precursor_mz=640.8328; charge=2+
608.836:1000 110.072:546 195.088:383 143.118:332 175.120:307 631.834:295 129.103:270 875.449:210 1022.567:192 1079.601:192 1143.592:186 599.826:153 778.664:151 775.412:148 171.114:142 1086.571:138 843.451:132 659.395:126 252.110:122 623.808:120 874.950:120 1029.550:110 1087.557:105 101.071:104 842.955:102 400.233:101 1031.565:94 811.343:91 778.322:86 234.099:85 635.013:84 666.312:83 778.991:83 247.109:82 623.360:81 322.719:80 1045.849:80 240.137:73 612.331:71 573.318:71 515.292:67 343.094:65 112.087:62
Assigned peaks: 608.836 p-CH4SO(2+), 110.072 imm. H, 195.088 b2, 175.120 y1, 631.834 p-H2O(2+), 1079.601 y12-CH4SO, 1143.592 y12, 1086.571 y11, 252.110 b3, 1029.550 y10, 234.099 b3-H2O, 112.087 imm. R-NH3
Putative peptide: HGGPGNM(+15.99)GLGLVR
How sure: 90%
Mods: oxidation on M7 | Molecular formula: C53H89N19O16S | Explained intensity: 48% | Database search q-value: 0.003 | Precursor neutral mass: 1279.651 Da | Order taken from the database: P4-V12

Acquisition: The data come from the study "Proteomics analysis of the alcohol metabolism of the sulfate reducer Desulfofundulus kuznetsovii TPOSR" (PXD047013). Source species: Desulfofundulus sp. TPOSR. Experimental condition: strain: TPOSR (DSM 110707); genome: GCF_011393055.1; material: cells; treatment: lactate (20 mM) as electron donor; time: mid-exponential phase. Digestion of the proteins employed trypsin. Acquired on Orbitrap Exploris 480 with HCD.